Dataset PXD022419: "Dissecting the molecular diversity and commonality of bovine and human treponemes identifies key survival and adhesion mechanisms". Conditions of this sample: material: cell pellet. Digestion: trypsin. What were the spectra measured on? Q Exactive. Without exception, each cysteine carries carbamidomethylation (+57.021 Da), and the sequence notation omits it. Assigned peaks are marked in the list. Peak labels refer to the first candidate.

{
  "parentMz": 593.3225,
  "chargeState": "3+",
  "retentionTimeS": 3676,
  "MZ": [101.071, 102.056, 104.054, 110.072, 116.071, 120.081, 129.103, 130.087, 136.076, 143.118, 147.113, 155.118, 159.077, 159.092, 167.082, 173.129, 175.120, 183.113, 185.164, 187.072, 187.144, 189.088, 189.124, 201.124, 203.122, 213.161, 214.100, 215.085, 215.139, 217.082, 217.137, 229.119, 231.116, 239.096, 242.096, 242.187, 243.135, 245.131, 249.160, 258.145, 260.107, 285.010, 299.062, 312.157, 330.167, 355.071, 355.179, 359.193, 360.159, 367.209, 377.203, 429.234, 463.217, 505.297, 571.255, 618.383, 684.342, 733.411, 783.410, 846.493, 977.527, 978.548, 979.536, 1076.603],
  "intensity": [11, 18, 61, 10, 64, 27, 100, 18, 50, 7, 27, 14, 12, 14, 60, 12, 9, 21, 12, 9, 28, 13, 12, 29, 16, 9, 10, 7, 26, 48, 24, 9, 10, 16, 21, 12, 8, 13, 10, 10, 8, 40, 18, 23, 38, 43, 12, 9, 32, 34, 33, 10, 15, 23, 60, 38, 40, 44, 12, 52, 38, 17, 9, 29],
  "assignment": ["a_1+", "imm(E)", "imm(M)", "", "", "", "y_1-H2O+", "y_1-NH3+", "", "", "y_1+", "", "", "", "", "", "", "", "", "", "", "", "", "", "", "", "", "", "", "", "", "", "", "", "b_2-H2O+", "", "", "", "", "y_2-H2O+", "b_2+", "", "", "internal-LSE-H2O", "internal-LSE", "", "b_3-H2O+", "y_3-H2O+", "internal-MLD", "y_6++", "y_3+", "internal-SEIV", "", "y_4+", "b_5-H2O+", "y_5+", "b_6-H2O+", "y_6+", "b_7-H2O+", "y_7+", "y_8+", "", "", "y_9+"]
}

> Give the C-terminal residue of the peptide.
It is lysine (K).

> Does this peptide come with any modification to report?
Nope.

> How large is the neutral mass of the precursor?
The m/z less the proton mass (1.00728), all multiplied by 3, is 1776.946 Da.

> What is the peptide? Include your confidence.
QMLSEIVMLDLKTEK
ID confidence: high

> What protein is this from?
P83100 family protein (TPHV1_40016, A0A0B7GVL0, Treponema phagedenis), residues 402 to 416 (shared; other genes: 1).

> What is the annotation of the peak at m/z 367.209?
The ion y_6++ accounts for m/z 367.209: the last 6 residues (DLKTEK), charge 2+.